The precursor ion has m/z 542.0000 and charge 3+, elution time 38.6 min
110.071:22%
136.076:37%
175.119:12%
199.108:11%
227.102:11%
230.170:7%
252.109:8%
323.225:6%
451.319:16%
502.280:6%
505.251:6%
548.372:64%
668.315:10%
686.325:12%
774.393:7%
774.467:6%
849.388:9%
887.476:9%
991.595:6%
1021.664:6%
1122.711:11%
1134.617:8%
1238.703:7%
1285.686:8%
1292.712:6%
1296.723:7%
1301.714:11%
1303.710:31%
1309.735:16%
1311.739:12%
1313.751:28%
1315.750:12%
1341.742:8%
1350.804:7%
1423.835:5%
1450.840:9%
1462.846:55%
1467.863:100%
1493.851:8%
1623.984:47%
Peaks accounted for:
y1: 175.119
y4: 502.280
y7: 774.393
y8: 887.476
b4: 1021.664
b5: 1122.711
b7: 1350.804
p: 1623.984
First choice: [+304.2071]-K[+304.2071]IGNTPMVR [highly likely]
Calculated monoisotopic mass: 1622.9787 Da
Error: -0.3 ppm
Cleavages seen: 6 of 8
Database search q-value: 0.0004
Protein: Cystathionine beta-synthase (Cbs, P32232)
Position in protein: 80-88
Organism: Rattus norvegicus
Observed mass: 1622.978 Da

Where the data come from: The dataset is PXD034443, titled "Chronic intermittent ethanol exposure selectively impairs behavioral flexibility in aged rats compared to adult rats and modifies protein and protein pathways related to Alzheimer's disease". The origin of the sample is Rattus norvegicus. Sample conditions: material: hippocampus; time: young adult (8 weeks old at start); tmt mix: ethanol gavage and water gavage rats; fraction: 18. The peptides come from proteins digested with trypsin. Which instrument? Q Exactive HF.